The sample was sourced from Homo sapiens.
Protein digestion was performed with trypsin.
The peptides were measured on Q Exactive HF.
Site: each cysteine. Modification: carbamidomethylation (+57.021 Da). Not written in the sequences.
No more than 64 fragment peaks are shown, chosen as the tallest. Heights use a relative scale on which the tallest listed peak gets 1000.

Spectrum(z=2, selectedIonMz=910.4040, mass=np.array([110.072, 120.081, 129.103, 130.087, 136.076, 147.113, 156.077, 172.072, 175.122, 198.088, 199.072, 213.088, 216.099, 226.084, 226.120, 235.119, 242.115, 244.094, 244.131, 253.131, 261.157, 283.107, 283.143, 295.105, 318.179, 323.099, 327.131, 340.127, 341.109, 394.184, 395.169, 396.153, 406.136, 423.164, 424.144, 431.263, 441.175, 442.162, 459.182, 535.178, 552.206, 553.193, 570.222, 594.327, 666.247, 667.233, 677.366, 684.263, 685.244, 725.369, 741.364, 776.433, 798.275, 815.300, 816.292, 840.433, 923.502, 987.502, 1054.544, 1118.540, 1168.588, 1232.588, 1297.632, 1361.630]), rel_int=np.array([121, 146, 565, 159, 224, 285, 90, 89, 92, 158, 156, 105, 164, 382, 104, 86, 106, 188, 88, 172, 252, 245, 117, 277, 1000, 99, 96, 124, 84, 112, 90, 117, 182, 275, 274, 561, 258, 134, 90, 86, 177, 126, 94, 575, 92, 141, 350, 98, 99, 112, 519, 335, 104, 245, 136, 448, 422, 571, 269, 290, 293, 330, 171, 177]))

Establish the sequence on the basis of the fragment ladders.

The neutral mass of the precursor (m/z 910.4040, 2+) is 1818.793 Da.

y ions: C-terminus first, starting mass water plus a proton (19.018):
y1 147.113: +128.095 = K
y2 261.157: +114.044 = N
y3 318.179: +57.022 = G
y4 431.263: +113.084 = L/I
y5 594.327: +163.064 = Y
y6 741.364: +147.037 = M(+15.99)
y7 840.433: +99.069 = V
y8 987.502: +147.069 = F
y9 1118.540: +131.038 = M
y10 1232.588: +114.048 = N
y11 1361.630: +129.042 = E
The gap from the last y ion to the whole peptide (MH+) is 458.17, which corresponds to residues left unassigned

The b ladder begins at 1.007 (a proton) and is read from the N-terminus:
b2 244.094: +243.087 = possibly D + Q, or E + N, or G + W (order not shown)
b(n) 459.182: +215.088 = possibly N + T, or Q + S (order not shown)

Putting the steps together: {243.087}{215.088}ENMFVM(ox)YLGNK. This is not a full sequence. L stands for leucine or isoleucine, which have the same mass.

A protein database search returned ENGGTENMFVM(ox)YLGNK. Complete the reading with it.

243.087 Da is EN, whose residues add up to 243.086.
215.088 Da is GGT, whose residues add up to 215.091.
Peptide mass: 1818.792 Da (calculated).

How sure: 99%
Labelled peaks: 147.113 is y1, 261.157 is y2, 318.179 is y3, 431.263 is y4, 594.327 is y5, 741.364 is y6, 840.433 is y7, 987.502 is y8, 1118.540 is y9, 1232.588 is y10, 1361.630 is y11, 244.094 is b2, 459.182 is b5, 129.103 is y1-H2O, 130.087 is y1-NH3, 244.131 is y2-NH3, 677.366 is y6-CH4SO, 776.433 is y7-CH4SO, 923.502 is y8-CH4SO, 1054.544 is y9-CH4SO, 1168.588 is y10-CH4SO, 1297.632 is y11-CH4SO, 226.084 is b2-H2O, 283.107 is b3-H2O, 340.127 is b4-H2O, 341.109 is b4-NH3, 441.175 is b5-H2O, 442.162 is b5-NH3, 570.222 is b6-H2O, 684.263 is b7-H2O, 685.244 is b7-NH3, 815.300 is b8-H2O, 816.292 is b8-NH3, 216.099 is a2, 172.072 is int. NG, 394.184 is int. FVM(ox), 120.081 is immonium F, 136.076 is immonium Y